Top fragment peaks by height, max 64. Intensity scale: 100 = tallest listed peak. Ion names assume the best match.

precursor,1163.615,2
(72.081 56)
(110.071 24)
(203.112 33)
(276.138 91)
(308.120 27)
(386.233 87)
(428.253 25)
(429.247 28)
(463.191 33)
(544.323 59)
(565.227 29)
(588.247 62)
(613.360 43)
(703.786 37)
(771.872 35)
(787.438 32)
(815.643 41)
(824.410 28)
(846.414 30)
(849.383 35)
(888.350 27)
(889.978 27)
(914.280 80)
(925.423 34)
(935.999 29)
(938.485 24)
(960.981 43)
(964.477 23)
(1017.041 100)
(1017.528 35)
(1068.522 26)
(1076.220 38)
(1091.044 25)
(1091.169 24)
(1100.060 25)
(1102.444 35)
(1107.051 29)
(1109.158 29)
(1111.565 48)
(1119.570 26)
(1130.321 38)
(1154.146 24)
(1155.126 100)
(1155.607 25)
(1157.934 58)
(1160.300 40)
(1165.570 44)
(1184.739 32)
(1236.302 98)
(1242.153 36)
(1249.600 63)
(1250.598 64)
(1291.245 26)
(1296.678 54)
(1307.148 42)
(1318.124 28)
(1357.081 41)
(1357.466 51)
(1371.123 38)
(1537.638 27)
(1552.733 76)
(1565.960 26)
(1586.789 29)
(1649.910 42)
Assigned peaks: 544.32 [y_5]; 613.36 [y_6-18]; 1111.57 [y_10-18]; 1155.13 [precursor-17^2]
Suggested sequence: PSGPSRPPAPRPQSWPSARAAR
Estimated confidence: speculative
Runners-up: GSLQYQFGSELLQLPVHLFK with a sodium ion in place of a proton (+21.982 Da); the site is not settled, speculative
Neutral mass: 2325.215 Da

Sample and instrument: Digest: trypsin. Fragmented using CID.